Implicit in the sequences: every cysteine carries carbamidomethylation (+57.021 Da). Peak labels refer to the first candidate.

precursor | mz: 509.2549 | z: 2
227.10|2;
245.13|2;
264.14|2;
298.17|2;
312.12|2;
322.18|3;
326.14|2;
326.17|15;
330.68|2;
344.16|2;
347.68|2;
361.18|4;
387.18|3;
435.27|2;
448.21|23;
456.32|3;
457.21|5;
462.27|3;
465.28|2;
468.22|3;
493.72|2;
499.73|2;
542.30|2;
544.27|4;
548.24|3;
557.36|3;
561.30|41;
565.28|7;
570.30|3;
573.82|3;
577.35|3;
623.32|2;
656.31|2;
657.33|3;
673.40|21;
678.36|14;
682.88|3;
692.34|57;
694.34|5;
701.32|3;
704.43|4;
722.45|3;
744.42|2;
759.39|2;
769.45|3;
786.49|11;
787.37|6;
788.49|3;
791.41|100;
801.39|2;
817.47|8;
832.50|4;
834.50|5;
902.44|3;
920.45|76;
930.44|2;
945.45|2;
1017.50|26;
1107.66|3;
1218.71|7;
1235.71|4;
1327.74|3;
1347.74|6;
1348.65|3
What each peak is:
m/z 361.18: y3 +GER
m/z 448.21: y4 +S
m/z 561.30: y5 +L
m/z 692.34: y6 +M
m/z 791.41: y7 +V
m/z 920.45: y8 +E
m/z 326.17: b3 +PEV
m/z 457.21: b4 +M
m/z 570.30: b5 +L
m/z 657.33: b6 +S
m/z 344.16: y3-NH3
m/z 544.27: y5-NH3
m/z 902.44: y8-H2O
m/z 298.17: a3
m/z 542.30: a5
m/z 1017.50: prec
m/z 245.13: int. ML
Hits:
* PEVMLSGER - very high
PTMs: none; Calculated mass: 1016.4961 Da; Intensity explained: 66%; Bonds covered: 6 of 8; Protein match: Integrin alpha-7 (ITGA7, Q13683); Protein positions: 351-359; Protein's organism: Homo sapiens; Precursor neutral mass: 1016.495 Da; Termini: one end was not made by the enzyme; Order not shown by the fragments: G7-R9

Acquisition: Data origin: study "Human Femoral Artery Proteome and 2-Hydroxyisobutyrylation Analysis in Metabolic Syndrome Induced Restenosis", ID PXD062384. Sample organism: Homo sapiens. Digestion enzyme: trypsin. These spectra were measured on timsTOF Pro. These are deconvoluted peaks, so an ion of higher charge, the precursor included, can appear at its 1+ m/z.